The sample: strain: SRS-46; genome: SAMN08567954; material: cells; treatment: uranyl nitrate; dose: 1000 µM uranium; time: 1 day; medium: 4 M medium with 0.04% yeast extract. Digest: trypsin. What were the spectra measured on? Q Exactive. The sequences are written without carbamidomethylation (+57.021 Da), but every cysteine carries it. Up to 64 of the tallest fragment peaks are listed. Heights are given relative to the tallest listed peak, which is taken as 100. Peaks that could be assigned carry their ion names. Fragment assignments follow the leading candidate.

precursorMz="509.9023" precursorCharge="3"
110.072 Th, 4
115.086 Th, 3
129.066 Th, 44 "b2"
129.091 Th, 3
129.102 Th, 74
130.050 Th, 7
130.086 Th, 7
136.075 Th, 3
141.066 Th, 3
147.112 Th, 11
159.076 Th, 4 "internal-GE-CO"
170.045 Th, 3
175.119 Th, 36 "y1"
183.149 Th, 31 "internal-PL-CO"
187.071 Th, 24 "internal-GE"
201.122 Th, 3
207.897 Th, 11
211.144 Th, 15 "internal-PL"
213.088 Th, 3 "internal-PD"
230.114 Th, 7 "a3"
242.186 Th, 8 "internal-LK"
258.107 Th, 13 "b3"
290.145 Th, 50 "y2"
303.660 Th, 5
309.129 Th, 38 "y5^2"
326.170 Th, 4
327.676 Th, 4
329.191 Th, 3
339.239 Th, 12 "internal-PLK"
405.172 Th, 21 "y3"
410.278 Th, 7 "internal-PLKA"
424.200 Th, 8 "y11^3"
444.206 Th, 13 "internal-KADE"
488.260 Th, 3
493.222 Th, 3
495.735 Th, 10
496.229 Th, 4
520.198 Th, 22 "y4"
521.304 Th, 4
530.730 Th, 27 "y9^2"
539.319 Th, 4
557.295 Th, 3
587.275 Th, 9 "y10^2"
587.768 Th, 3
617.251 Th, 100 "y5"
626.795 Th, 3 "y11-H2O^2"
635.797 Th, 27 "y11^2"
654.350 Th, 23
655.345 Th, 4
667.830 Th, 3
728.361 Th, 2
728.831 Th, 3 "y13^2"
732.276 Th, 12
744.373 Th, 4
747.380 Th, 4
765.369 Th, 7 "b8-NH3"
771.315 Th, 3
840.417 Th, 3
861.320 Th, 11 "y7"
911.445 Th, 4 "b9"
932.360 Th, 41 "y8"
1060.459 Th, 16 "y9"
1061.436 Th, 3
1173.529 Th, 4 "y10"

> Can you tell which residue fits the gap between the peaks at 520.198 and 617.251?
The difference is 97.053, which corresponds to proline (P), residue mass 97.053.

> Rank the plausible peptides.
AGEPLKADEPDDDR
Probability correct: 0.98